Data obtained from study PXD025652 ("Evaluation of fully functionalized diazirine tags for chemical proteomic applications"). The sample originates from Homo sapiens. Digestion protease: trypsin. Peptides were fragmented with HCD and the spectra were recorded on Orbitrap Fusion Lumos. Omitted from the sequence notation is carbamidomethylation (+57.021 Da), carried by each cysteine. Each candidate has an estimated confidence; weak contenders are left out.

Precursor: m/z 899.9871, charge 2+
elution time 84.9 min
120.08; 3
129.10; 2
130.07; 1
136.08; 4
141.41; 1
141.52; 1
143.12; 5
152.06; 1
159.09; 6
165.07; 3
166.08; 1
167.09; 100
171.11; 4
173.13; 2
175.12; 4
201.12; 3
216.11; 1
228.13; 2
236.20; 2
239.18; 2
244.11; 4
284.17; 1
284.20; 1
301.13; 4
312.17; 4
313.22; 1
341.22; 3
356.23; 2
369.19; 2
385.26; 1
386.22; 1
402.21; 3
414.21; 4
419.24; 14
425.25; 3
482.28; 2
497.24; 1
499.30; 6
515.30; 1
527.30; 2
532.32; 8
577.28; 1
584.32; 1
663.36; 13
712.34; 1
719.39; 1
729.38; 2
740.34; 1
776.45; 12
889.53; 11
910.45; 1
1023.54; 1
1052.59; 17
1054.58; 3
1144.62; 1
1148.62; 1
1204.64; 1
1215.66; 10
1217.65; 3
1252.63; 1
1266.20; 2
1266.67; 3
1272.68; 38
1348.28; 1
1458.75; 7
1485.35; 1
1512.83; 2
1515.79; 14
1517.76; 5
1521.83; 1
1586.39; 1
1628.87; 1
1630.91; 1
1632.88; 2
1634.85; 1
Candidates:
#1 GLLGWGYYLIMLPFR [firm]
Elemental formula: C90H131N19O18S; Cleavages seen: 12 of 14; Species: Homo sapiens; Observed mass: 1797.960 Da
Assigned peaks: y1 +R 175.12 | y3 +PF 419.24 | y4 +L 532.32 | y5 +M 663.36 | y6 +I 776.45 | y7 +L 889.53 | y8 +Y 1052.59 | y9 +Y 1215.66 | y10 +G 1272.68 | y11 +W 1458.75 | y12 +G 1515.79 | y13 +L 1628.87 | b2 +GL 171.11 | b4 +LG 341.22 | b5 +W 527.30 | b6 +G 584.32 | b8 +YY 910.45 | b9 +L 1023.54 | y3-NH3 402.21 | y4-NH3 515.30 | b7-H2O 729.38 | a2 143.12 | a4 313.22 | a5 499.30 | int(GW-CO) 216.11 | int(GW) 244.11 | int(GWG) 301.13 | int(LGWG) 414.21 | int(GYYL) 497.24 | immonium F 120.08 | immonium Y 136.08 | immonium W 159.09